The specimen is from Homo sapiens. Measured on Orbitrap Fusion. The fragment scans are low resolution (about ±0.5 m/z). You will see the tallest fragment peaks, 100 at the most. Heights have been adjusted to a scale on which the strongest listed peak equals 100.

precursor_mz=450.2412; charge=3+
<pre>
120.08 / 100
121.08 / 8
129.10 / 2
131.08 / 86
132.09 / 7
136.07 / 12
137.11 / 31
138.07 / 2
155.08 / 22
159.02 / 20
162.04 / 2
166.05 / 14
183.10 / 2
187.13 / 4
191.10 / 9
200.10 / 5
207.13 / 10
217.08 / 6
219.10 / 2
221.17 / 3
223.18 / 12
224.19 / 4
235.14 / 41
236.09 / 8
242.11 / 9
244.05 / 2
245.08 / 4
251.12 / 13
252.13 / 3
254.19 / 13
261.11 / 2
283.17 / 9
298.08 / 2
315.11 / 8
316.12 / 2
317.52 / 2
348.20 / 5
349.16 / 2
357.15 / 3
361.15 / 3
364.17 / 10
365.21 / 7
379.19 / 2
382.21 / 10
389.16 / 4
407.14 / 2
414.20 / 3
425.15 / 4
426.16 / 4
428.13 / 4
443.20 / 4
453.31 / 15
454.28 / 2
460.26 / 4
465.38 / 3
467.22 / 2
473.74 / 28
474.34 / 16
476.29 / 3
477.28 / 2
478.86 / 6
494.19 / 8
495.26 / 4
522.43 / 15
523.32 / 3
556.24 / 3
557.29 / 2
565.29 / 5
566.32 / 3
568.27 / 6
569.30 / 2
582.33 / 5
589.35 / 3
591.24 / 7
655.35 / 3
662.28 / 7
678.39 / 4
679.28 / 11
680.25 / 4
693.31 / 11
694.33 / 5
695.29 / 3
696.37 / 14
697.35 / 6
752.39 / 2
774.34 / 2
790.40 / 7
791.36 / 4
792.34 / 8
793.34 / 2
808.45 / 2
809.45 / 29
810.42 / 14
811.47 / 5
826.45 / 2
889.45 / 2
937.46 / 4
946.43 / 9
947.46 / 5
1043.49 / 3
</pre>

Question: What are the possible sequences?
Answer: SAFPHLQDAQVK[Label:13C(6)15N(2)] (0.99)

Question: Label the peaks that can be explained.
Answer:
120.08	immonium F
131.08	a2
137.11	y1-H2O
155.08	y1
159.02	b2
254.19	y2
364.17	y3-H2O
382.21	y3
453.31	y4
454.28	y4 M+1
473.74	y8^2+
522.43	y9^2+
568.27	y5
569.30	y5 M+1
679.28	y6-NH3
680.25	y6-NH3 M+1
696.37	y6
697.35	y6 M+1
809.45	y7
810.42	y7 M+1
946.43	y8
947.46	y8 M+1
1043.49	y9

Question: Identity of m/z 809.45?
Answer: m/z 809.45 is assigned as y7, that is, the last 7 residues (LQDAQVK), charge 1+.